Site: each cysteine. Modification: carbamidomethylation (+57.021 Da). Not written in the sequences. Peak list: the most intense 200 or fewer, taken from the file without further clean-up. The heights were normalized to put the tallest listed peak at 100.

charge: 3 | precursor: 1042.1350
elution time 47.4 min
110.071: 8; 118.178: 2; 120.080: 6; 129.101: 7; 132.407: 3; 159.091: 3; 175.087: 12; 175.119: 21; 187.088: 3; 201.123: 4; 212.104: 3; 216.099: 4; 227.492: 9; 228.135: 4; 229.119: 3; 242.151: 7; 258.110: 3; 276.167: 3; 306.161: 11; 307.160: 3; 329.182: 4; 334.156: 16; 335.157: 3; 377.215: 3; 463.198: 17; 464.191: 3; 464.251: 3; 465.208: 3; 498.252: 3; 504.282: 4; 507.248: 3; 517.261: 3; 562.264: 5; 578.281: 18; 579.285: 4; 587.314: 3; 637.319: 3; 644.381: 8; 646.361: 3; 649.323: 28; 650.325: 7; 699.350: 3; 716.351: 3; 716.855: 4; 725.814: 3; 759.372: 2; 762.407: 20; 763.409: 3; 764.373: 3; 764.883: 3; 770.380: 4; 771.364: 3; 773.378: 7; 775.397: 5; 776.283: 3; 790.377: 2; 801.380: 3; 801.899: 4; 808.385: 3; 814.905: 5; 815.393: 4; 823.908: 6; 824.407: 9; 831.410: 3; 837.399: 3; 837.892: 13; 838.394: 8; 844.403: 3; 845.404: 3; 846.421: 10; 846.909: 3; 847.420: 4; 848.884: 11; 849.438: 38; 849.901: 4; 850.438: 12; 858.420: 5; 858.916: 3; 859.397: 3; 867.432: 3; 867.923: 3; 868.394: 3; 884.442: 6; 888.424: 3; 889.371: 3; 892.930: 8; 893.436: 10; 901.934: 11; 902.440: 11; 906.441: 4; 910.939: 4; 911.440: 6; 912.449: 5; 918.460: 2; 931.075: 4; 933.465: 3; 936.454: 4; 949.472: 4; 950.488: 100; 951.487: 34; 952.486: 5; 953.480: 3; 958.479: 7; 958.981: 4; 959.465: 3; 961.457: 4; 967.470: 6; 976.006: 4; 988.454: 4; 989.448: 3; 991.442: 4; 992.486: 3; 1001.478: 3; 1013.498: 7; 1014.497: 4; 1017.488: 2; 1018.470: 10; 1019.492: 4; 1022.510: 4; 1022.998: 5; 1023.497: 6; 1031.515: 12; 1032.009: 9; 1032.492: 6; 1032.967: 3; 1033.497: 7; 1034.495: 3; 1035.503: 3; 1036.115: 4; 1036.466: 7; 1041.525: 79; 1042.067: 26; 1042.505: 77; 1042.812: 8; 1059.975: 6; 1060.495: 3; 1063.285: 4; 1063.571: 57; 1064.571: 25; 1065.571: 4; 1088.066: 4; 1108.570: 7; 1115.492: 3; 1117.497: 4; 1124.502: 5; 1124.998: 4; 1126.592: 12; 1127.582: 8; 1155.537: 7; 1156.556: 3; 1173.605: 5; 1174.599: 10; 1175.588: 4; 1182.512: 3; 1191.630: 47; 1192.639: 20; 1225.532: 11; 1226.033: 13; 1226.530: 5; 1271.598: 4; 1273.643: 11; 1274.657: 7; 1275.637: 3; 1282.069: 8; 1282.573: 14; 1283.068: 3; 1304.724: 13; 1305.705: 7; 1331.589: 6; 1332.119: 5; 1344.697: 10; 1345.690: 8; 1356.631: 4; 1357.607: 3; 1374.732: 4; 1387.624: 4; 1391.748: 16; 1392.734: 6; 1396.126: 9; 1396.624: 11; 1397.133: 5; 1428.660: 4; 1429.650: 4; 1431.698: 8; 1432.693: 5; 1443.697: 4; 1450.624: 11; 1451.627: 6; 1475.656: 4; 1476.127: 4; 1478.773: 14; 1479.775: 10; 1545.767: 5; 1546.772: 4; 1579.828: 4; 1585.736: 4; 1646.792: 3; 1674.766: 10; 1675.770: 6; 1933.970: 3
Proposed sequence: FWEVISDEHGIDPTGTYHGDSDLQLDR, carrying a sodium ion in place of a proton (+21.982 Da) at an undetermined site
Conf.: 0.90
Neutral mass: 3123.383 Da
Ions assigned: 110.07: immonium H | 120.08: immonium F | 159.09: immonium W | 175.12: y1 | 306.16: a2 | 334.16: b2 | 335.16: b2 isotope | 463.20: b3 | 562.26: b4 | 578.28: y10^2+ | 644.38: y5 | 725.81: b12^2+ | 837.89: y15^2+ | 838.39: y15^2+ isotope | 846.42: y7 | 847.42: y7 isotope | 859.40: b7-H2O | 961.46: y8 | 988.45: b8-H2O | 989.45: b8-H2O isotope | 991.44: y18^2+ | 1018.47: y9 | 1036.12: p-H2O^3+ | 1036.47: p-NH3^3+ | 1059.98: y19^2+ | 1115.49: y20-H2O^2+ | 1124.50: y20^2+ | 1125.00: y20^2+ isotope | 1155.54: y10 | 1182.51: b10-H2O | 1225.53: y22^2+ | 1226.03: y22^2+ isotope | 1226.53: y22^2+ 2nd isotope | 1282.07: y23^2+ | 1282.57: y23^2+ isotope | 1283.07: y23^2+ 2nd isotope | 1331.59: y24^2+ | 1387.62: y25-NH3^2+ | 1396.13: y25^2+ | 1396.62: y25^2+ isotope | 1397.13: y25^2+ 2nd isotope | 1450.62: b12 | 1451.63: b12 isotope | 1475.66: b26^2+ | 1674.77: y15 | 1675.77: y15 isotope

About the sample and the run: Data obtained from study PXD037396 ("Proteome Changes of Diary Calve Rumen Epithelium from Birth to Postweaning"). The specimen is from Bos taurus. Experimental condition: strain: Holstein; material: rumen epithelium. Peptides were produced with trypsin as the protease. Instrument: Q Exactive HF, HCD.